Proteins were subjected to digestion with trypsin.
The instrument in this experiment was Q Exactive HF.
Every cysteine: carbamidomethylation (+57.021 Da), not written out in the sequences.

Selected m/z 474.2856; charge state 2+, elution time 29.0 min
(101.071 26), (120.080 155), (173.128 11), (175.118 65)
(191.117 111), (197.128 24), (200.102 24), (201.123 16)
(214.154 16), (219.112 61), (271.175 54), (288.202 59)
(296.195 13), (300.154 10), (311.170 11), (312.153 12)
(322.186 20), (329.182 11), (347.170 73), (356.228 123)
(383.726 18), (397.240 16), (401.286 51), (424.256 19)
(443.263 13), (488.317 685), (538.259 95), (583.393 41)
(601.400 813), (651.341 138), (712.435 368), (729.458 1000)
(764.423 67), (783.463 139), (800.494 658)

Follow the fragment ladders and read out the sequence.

The precursor at m/z 474.2856 with charge 2+ has a neutral mass of 946.557 Da.

Take water plus a proton (19.018) as the start and read the y series from the C-terminus:
y1 175.118: +156.100 = R
y2 288.202: +113.084 = L/I
y3 401.286: +113.084 = L/I
y4 488.317: +87.031 = S
y5 601.400: +113.083 = L/I
y6 729.458: +128.058 = Q
y7 800.494: +71.036 = A
Step from the final y ion to the whole peptide (MH+): 147.07 = F

b ladder as read from the N-terminus, with a proton (1.007) as the base:
b2 219.112: +218.105 = tentatively A + F, order unknown
b3 347.170: +128.058 = Q

Calculated mass 946.560 Da; matched peptide FAQISIIR. The masses do not tell L from I, so that choice is not read from the ladders.

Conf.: almost certain, 99%
Interpreted peaks:
Q immonium 101.07
F immonium 120.08
IS-28 internal 173.13
y1 175.12
a2 191.12
AQ internal 200.10
IS internal 201.12
b2 219.11
y2-17 271.18
y2 288.20
QIS-18 internal 311.17
QIS internal 329.18
b3 347.17
y6-18^2+ 356.23
y3 401.29
y4 488.32
y5-18 583.39
y5 601.40
y6-17 712.44
y6 729.46
y7-17 783.46
y7 800.49